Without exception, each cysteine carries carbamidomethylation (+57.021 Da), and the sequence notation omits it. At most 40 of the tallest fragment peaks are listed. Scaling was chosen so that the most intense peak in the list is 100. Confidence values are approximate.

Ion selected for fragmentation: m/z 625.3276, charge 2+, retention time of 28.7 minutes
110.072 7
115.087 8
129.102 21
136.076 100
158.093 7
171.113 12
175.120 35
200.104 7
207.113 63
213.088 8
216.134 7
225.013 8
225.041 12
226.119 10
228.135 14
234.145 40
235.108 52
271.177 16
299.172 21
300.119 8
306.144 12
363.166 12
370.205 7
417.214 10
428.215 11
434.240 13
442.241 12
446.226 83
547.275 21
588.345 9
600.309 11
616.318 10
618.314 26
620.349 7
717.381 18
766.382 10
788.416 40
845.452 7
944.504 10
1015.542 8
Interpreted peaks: 129.102 (y1-H2O), 136.076 (imm(Y)), 171.113 (int(VA)), 200.104 (int(AAG)), 207.113 (a2), 213.088 (int(PD)), 216.134 (y2-H2O), 228.135 (int(AGV)), 234.145 (y2), 235.108 (b2), 299.172 (int(AAGV)), 300.119 (int(PDS)), 306.144 (b3), 363.166 (b4), 428.215 (y4-H2O), 446.226 (y4), 547.275 (y5), 616.318 (parent-H2O^2), 618.314 (y6), 717.381 (y7), 788.416 (y8), 944.504 (y10), 1015.542 (y11)
ID: YAAGVAVATPDSK
Est. probability: 0.99
PTMs: none; Molecular formula: C55H88N14O19; Monoisotopic mass: 1248.6350 Da; Explained intensity: 76%; Backbone bonds with an ion: 9 of 12; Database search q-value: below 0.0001; From protein: UDP-N-acetylglucosamine--N-acetylmuramyl-(pentapeptide) pyrophosphoryl-undecaprenol N-acetylglucosamine transferase (murG, A0ABY6I3R8); Species: Streptomyces peucetius; Neutral mass: 1248.641 Da; Stretches of unproven order: Y1-A2, P10-D11, S12-K13

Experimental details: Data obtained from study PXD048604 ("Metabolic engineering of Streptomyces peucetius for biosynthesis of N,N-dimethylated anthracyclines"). organism=Streptomyces peucetius subsp. caesius. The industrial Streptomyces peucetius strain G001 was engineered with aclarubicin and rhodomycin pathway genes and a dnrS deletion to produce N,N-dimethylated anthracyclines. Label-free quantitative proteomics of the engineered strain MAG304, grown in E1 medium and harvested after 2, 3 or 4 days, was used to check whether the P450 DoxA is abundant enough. Digestion enzyme: trypsin. Instrument and fragmentation method: Q Exactive HF, HCD.